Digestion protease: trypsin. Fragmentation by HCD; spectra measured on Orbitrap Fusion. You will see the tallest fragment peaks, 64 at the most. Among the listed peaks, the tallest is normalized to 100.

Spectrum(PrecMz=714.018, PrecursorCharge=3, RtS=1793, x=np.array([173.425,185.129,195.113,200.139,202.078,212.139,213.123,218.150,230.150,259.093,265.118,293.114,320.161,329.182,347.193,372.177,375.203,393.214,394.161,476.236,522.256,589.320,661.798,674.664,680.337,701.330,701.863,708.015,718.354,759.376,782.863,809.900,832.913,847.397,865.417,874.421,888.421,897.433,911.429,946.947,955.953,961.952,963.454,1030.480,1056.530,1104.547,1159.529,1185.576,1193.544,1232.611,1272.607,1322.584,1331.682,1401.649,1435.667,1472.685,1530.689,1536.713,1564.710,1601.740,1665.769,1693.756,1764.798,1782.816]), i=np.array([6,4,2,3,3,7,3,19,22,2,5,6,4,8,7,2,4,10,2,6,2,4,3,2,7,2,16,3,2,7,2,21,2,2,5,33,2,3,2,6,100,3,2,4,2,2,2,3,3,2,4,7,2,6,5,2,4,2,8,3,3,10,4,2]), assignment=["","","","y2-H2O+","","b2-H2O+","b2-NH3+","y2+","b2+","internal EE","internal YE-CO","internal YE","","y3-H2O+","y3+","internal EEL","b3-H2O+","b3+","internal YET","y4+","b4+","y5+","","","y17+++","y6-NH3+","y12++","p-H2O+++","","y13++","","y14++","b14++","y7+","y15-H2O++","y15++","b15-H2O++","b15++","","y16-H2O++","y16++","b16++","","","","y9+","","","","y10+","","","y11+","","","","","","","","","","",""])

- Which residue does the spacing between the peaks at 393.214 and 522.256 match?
  It works out to 129.042, which fits glutamate (E) (residue mass 129.043).

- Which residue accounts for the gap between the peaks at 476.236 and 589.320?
  The gap comes to 113.084. The residue that fits is leucine or isoleucine (L/I), residue mass 113.084.

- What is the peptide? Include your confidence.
  1. TKYETDAVQRTEELEEAK, probability 99%